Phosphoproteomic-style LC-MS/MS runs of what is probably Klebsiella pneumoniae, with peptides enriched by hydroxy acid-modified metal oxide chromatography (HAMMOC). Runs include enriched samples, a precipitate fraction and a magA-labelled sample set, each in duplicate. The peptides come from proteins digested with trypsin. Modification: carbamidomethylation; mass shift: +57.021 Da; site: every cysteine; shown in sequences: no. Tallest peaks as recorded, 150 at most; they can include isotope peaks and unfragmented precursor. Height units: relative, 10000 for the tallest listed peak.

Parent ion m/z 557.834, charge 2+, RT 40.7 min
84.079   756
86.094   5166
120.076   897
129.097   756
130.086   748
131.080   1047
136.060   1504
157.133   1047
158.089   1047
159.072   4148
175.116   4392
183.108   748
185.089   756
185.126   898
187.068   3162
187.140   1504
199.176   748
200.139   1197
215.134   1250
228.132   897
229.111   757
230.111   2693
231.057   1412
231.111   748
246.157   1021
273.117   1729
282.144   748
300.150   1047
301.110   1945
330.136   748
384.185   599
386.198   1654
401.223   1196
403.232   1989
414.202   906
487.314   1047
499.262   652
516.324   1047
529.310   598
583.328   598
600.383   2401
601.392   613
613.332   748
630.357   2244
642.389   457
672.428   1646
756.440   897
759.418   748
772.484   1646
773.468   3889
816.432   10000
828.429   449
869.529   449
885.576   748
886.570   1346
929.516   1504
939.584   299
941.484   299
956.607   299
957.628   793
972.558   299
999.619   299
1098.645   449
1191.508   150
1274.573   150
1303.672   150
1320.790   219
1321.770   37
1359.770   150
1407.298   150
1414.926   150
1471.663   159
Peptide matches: {"SAALTALQLAR": 0.99}
Mods: none | Chemical formula: C48H87N15O15 | Explained intensity: 32% | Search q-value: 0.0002 | Neutral mass: 1113.653 Da | Order not shown by the fragments: S1-A2, T5-A6
Fragment ions: y1 +R at 175.116, y2 +A at 246.157, y4 +QL at 487.314, y5 +L at 600.383, y7 +TA at 772.484, y8 +L at 885.576, y9 +A at 956.607, b2 +SA at 159.072, b3 +A at 230.111, b8 at 756.440, b9 +L at 869.529, y1-NH3 at 158.089, y9-NH3 at 939.584, a2 at 131.080, L/I immonium at 86.094, b3 13C at 231.111, y5 13C at 601.392